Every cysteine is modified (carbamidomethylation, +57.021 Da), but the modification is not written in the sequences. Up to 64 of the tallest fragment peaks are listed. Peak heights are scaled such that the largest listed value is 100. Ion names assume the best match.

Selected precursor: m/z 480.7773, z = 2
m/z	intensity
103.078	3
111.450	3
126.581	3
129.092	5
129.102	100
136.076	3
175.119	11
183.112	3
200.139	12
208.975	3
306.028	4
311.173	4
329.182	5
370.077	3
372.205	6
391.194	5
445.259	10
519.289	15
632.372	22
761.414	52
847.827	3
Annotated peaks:
* 175.119 = y1 +R
* 391.194 = y3 +SE
* 519.289 = y4 +K
* 632.372 = y5 +L
* 761.414 = y6 +E
* 445.259 = y7++ +K
* 200.139 = b2 +AK
* 329.182 = b3 +E
* 372.205 = y6-H2O++
* 183.112 = b2-NH3
* 311.173 = b3-H2O
Shortlist:
1) AKELKSER (prob. 99%)
Chemical formula: C40H73N13O14 | Precursor mass error: +0.1 ppm | Explained intensity: 53% | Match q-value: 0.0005 | Protein: Ras GTPase-activating-like protein IQGAP2 (IQGAP2, Q13576) | Location: 586-593 | Taxon: Homo sapiens | Neutral mass: 959.540 Da

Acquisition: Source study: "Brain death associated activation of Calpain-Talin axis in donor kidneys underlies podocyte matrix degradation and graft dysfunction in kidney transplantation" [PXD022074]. The analysed material came from Homo sapiens. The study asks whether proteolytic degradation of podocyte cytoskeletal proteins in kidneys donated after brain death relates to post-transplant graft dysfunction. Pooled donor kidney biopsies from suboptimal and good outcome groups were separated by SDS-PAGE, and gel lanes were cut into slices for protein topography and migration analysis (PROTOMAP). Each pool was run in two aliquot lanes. Recorded for this sample: run type: fraction series; material: kidney cortex biopsy, pooled; fraction: gel slice 05. Proteins were subjected to digestion with trypsin. The peptides were measured on Q Exactive HF.